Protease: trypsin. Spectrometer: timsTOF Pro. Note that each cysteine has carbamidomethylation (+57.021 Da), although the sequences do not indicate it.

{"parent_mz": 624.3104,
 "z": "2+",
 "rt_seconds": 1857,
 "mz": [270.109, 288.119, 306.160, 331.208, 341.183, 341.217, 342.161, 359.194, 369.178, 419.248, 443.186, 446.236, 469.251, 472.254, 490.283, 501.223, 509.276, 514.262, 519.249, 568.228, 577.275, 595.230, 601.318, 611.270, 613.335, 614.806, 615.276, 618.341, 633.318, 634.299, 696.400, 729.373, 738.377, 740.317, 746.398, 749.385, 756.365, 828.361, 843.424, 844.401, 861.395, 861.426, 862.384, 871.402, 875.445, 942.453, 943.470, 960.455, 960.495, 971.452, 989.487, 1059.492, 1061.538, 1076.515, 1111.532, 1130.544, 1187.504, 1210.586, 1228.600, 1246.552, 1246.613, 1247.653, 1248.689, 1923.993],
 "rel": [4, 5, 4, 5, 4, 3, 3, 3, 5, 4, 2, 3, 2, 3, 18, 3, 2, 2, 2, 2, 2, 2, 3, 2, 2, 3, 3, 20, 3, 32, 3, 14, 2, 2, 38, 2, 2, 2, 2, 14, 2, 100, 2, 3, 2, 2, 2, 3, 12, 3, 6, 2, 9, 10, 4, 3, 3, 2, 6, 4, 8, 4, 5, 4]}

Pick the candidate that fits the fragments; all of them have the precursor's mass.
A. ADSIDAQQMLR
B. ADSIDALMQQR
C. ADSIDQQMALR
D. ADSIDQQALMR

Option D. Compare the matched b and y ions: 4 for A, 3 for B, 5 for C and 8 for D.

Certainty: firm
Marked peaks: 306.16 = y2, 419.25 = y3, 490.28 = y4, 618.34 = y5, 746.40 = y6, 861.43 = y7, 1061.54 = y9, 942.45 = b9, 601.32 = y5-NH3, 729.37 = y6-NH3, 844.40 = y7-NH3, 369.18 = b4-H2O, 740.32 = b7-H2O, 443.19 = internal DQQA